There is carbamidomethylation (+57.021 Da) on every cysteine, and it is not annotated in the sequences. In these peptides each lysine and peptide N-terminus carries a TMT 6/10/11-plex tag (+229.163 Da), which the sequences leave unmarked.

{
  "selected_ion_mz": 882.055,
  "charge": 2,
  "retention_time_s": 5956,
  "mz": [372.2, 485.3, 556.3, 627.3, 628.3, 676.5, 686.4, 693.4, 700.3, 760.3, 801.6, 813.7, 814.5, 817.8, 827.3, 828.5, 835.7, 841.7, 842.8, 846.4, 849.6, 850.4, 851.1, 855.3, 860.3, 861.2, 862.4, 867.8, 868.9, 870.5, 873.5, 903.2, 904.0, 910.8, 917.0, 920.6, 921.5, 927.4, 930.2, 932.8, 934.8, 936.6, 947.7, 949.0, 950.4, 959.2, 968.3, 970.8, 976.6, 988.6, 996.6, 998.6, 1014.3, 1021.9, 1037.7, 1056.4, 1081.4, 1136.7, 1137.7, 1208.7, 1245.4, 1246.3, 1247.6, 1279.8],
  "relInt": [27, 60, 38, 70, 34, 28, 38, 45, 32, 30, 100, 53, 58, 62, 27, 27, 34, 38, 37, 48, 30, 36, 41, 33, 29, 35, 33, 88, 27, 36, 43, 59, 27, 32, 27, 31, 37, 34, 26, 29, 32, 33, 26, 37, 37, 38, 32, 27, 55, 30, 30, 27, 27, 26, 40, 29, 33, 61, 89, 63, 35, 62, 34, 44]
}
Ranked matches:
#1 AAIAAPILHVNSK | 90%
PTMs: only the fixed ones; Chemical formula: C75[13C]8H141N19[15N]2O20; Theoretical neutral mass: 1762.0871 Da; Intensity explained: 17%; Bonds covered: 6 of 12; Protein's organism: Homo sapiens; Observed mass: 1762.095 Da; Order not fixed by the main ion series: A1-A2, P6-L8, V10-K13
Ion assignments:
676.5	y4
813.7	y5
1136.7	y8
372.2	b2
485.3	b3
556.3	b4
627.3	b5
932.8	b8-H2O
873.5	precursor-H2O++
628.3	b5 M+1

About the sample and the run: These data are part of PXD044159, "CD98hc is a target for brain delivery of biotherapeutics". This one is from Homo sapiens. Peptides were generated by digestion with trypsin. Data were collected with CID fragmentation on Orbitrap Fusion. Fragment m/z values are accurate only to about 0.5.